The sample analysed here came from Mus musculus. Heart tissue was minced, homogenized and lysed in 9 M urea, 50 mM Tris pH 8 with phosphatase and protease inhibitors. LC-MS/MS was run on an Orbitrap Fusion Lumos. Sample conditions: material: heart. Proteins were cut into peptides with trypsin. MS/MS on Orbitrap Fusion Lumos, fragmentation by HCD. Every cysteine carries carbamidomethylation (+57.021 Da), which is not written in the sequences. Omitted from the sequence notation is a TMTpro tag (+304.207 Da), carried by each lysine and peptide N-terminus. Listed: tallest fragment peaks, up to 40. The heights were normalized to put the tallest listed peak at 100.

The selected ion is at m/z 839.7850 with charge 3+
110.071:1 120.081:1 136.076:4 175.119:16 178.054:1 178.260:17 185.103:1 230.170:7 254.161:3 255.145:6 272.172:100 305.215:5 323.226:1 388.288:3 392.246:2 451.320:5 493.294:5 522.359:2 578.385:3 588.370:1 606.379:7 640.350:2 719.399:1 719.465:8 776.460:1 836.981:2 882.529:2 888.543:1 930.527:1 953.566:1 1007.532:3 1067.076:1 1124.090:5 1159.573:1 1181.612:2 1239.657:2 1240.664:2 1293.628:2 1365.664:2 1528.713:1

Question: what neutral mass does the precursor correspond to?
2516.333 Da, which is the difference m/z − 1.00728 multiplied by 3.

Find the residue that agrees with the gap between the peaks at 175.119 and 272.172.
The residue matching the gap of 97.053 is proline (P), residue mass 97.053.

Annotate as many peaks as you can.
175.119 [y1 +R], 272.172 [y2 +P], 392.246 [b1 +S], 493.294 [b2 +T], 606.379 [b3 +I], 719.465 [b4 +L], 882.529 [b5 +Y], 953.566 [b6 +A], 1239.657 [b9 +GND], 254.161 [y2-H2O], 255.145 [y2-NH3], 588.370 [b3-H2O], 578.385 [a3], 719.399 [internal GNDK], 136.076 [imm(Y)], 305.215 [whole tag], 1240.664 [b9 M+1]

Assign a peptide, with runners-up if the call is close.
STILYAGNDKWCLDPR
Est. probability: 0.99
Other candidates: none

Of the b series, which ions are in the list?
b1, b2, b3, b4, b5, b6 and b9.

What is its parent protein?
Neurotrimin (Ntm, Q99PJ0), residues 72 to 87.